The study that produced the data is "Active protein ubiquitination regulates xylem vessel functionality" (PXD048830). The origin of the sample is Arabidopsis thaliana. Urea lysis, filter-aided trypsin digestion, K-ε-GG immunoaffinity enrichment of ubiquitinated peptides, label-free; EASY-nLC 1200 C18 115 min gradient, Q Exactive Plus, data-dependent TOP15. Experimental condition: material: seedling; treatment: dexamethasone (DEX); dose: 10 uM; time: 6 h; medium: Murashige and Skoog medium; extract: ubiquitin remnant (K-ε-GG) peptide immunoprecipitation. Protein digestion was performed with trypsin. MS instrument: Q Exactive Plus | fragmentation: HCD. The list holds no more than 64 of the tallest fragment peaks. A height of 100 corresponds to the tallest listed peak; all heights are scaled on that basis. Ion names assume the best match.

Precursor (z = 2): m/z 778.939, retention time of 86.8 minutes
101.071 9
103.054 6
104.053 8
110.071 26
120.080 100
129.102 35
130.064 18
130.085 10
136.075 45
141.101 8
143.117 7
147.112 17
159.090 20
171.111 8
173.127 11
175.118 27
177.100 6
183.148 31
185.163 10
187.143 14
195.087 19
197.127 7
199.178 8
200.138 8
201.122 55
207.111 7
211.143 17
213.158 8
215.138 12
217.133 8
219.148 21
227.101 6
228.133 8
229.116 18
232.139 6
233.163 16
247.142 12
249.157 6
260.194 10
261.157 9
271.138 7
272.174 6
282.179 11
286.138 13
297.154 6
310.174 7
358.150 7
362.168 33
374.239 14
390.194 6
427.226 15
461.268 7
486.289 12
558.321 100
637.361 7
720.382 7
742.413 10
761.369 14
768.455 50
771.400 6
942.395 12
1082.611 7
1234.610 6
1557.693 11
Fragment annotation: F immonium = 120.08 | a2 = 219.15 | b2 = 247.14 | b3 = 362.17 | y2 = 374.24 | internal-PSK[+114.0429] = 427.23 | y3 = 461.27 | y4 = 558.32 | internal-PLPSK[+114.0429] = 637.36 | y6 = 768.46 | b7-H2O = 771.40 | y9 = 1082.61
Call: VFDINSLPLPSK[+114.0429]L
Assignment confidence: 99%
Molecular formula: C72H117N17O21
Calculated monoisotopic mass: 1555.8610 Da
Share of listed intensity explained: 36%
Bond coverage: 7 of 12
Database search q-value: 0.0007
Measured neutral mass: 1555.863 Da
Stretches of unproven order: V1-F2, N5-L7, P8-L9, K12-L13